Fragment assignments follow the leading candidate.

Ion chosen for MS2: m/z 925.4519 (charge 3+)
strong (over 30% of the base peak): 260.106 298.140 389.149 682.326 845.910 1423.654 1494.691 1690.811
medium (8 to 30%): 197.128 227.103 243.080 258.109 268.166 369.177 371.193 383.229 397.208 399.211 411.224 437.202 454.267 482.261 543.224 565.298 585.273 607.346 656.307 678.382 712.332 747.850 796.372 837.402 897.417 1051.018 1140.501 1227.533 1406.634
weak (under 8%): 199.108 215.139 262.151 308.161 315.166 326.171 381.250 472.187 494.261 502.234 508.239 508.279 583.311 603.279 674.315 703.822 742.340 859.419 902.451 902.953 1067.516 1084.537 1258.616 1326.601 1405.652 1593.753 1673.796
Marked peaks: y2 +SR 262.151; y3 +H 399.211; y5 +GE 585.273; y6 +P 682.326; y7 +N 796.372; y8 +T 897.417; y10 +NE 1140.501; y11 +S 1227.533; y12 +V 1326.601; y13 +P 1423.654; y13++ 712.332; y14 +A 1494.691; y14++ 747.850; y15 +V 1593.753; y16 +P 1690.811; y16++ 845.910; y17++ +L 902.451; y20++ +PEA 1051.018; b2 +MQ 260.106; b3 +E 389.149; b4 +L 502.234; b5 +T 603.279; b6 +A 674.315; b10 1084.537; y13-H2O 1405.652; y13-NH3 1406.634; y13-NH3++ 703.822; y16-NH3 1673.796; y16-NH3++ 837.402; b2-NH3 243.080; b6-H2O 656.307; b10-NH3 1067.516; int PV 197.128; int PE-CO 199.108; int LT 215.139; int PE 227.103; int QE 258.109; int PVA 268.166; int APE 298.140; int APEA 369.177; int QEL 371.193; int ALPV 381.250; int LTAP 383.229; int PEAL 411.224; int PEALP 508.279; int PEALPV 607.346; y17++ 13C 902.953
ID: MQELTAPEALPVAPVSNETNPGEHSR [0.99]
Precursor mass error: -0.1 ppm
Matched intensity: 87%
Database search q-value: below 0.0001
Stretches of unproven order: M1-Q2, P7-A9, N17-E18, G22-E23, S25-R26

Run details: The sample is from Thermochaetoides thermophila. Sample details: material: purified mitochondrial complex I. Protein digestion was performed with trypsin. MS2 spectra: HCD, acquired on Orbitrap Fusion Lumos.